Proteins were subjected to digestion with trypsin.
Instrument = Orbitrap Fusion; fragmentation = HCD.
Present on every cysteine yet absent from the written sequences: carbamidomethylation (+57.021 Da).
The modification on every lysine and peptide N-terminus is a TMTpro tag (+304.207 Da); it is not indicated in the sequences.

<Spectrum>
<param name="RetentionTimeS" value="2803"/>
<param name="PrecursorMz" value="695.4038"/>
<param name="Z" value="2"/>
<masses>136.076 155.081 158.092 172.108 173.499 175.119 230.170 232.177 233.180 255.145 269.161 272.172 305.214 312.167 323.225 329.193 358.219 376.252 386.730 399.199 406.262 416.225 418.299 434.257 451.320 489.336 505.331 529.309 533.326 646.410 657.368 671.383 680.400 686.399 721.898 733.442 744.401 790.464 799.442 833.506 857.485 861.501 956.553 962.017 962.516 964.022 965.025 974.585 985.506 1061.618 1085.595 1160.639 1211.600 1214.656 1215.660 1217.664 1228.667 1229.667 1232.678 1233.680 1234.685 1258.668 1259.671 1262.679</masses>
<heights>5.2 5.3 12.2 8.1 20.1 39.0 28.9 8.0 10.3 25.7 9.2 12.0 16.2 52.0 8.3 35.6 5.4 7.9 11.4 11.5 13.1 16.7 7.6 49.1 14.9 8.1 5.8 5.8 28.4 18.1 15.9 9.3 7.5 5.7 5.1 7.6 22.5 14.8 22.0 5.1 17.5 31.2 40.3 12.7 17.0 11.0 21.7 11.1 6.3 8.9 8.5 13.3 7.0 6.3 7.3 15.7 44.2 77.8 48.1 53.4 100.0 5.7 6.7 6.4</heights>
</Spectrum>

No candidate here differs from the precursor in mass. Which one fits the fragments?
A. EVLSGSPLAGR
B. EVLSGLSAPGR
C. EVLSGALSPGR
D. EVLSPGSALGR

Choice C (EVLSGALSPGR). Per candidate, the matched b and y ions number 11 for A, 12 for B, 16 for C and 10 for D.

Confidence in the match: almost certain, 99%
Matched peaks: {"175.119": "y1", "329.193": "y3", "416.225": "y4", "529.309": "y5", "657.368": "y7", "744.401": "y8", "857.485": "y9", "956.553": "y10", "434.257": "b1", "533.326": "b2", "646.410": "b3", "733.442": "b4", "790.464": "b5", "861.501": "b6", "974.585": "b7", "1061.618": "b8", "158.092": "y1-17", "312.167": "y3-17", "399.199": "y4-17", "406.262": "a1", "505.331": "a2", "833.506": "a6", "686.399": "precursor-18^2+", "305.214": "cleaved tag"}